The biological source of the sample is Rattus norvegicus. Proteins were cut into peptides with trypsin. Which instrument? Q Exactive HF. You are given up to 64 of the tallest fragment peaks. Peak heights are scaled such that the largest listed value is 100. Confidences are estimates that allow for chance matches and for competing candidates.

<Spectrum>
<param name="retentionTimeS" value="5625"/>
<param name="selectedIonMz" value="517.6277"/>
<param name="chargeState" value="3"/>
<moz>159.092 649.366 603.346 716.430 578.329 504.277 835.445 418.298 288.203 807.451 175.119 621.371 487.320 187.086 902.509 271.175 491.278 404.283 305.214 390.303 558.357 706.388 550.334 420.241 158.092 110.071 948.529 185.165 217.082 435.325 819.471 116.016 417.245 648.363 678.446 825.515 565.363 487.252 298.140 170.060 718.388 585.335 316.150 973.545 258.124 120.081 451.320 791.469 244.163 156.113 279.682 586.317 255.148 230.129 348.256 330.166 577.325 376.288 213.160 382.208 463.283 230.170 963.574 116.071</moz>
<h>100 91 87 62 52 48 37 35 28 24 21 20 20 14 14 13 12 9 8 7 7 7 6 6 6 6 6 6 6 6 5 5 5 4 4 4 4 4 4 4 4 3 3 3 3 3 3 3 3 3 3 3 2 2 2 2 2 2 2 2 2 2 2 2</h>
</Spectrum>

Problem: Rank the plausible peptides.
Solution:
1. [+304.2071]-LC[+57.0215]AWLVSELR (prob. 0.99)

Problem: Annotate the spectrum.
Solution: {"y1-17": 158.092, "imm W": 159.092, "y1": 175.119, "int(LV-28)": 185.165, "int(LV)": 213.160, "int(SE)": 217.082, "int(AW-28)": 230.129, "int(AW)": 258.124, "y2-17": 271.175, "y2": 288.203, "int(VSE-18)": 298.140, "intact tag": 305.214, "int(VSE)": 316.150, "int(SEL)": 330.166, "a1": 390.303, "y3": 417.245, "b1": 418.298, "y4-17": 487.252, "y4": 504.277, "a2": 550.334, "b2": 578.329, "y5-18": 585.335, "y5-17": 586.317, "y5": 603.346, "a3": 621.371, "b3": 649.366, "y6": 716.430, "a4": 807.451, "b4": 835.445, "y7": 902.509, "b5": 948.529, "y8": 973.545}

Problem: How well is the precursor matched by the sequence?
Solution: theoretical_mz=517.6277; error=+0.1 ppm.

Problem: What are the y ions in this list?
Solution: y1, y2, y3, y4, y5, y6, y7 and y8.

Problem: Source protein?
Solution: Protein FAM98A (Fam98a, Q5FWT1), residues 45 to 54.

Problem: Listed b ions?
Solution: b1, b2, b3, b4 and b5.